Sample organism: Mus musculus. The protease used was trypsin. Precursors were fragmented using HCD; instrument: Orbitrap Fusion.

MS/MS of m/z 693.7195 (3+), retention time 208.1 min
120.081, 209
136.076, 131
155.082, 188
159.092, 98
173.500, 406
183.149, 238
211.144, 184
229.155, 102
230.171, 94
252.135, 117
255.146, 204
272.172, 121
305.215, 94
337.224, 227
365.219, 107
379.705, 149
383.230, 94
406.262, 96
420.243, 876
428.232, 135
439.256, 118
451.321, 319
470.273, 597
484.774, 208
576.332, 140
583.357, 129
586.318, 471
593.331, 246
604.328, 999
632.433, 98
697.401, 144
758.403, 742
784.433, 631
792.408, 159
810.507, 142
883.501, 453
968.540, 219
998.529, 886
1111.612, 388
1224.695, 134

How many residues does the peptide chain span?
17 residues long.

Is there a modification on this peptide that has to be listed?
Yes. Present: a TMTpro tag on the N-terminus.

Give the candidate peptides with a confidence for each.
[TMTpro]-DPSPGPLIDVSNIPTPR, 0.99

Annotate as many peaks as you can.
155.082 [PG internal] | 183.149 [PL-CO internal] | 211.144 [PL internal] | 252.135 [PGP internal] | 255.146 [y(2)-NH3] | 272.172 [y(2)] | 305.215 [whole tag] | 365.219 [PGPL internal] | 420.243 [b(1)] | 439.256 [PLID internal] | 470.273 [y(4)] | 576.332 [a(3)] | 583.357 [y(5)] | 586.318 [b(3)-H2O] | 593.331 [PGPLID internal] | 604.328 [b(3)] | 697.401 [y(6)] | 758.403 [b(5)] | 784.433 [y(7)] | 883.501 [y(8)] | 968.540 [b(7)] | 998.529 [y(9)] | 1111.612 [y(10)] | 1224.695 [y(11)]

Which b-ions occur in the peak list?
b1, b3, b5 and b7.

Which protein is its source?
Exocyst complex component 4 (Exoc4, O35382), residues 224 to 240.

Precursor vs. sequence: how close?
The error is +1.6 ppm, given a calculated m/z of 693.7184.